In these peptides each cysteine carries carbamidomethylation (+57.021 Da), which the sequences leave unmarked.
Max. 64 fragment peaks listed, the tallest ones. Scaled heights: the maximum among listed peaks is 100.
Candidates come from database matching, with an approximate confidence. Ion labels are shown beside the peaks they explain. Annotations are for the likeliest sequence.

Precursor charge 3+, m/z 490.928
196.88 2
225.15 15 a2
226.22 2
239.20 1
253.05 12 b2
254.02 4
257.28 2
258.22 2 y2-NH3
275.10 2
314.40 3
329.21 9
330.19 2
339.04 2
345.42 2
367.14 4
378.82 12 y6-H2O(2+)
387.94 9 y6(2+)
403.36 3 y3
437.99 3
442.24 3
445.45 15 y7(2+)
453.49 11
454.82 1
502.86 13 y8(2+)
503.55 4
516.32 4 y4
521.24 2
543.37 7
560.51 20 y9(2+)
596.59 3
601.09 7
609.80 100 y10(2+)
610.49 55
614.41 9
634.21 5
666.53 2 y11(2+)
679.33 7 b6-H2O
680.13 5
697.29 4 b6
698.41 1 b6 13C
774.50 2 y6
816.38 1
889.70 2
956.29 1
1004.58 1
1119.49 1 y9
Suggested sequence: (+26.02)-ILVDDDEELKQK
ID confidence: likely, 80%
Runners-up: none
Observed mass: 1469.762 Da

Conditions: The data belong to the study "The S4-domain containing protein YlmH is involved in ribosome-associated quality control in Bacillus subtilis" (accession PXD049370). The analysed material came from Bacillus subtilis subsp. subtilis str. 168. The sample: strain: 168; material: cells; medium: LB; extract: anti-FLAG affinity pull-down, in-gel tryptic digest. Digest: trypsin. Instrument: Q Exactive Plus. Fragment masses are of low resolution, good to about 0.5 m/z.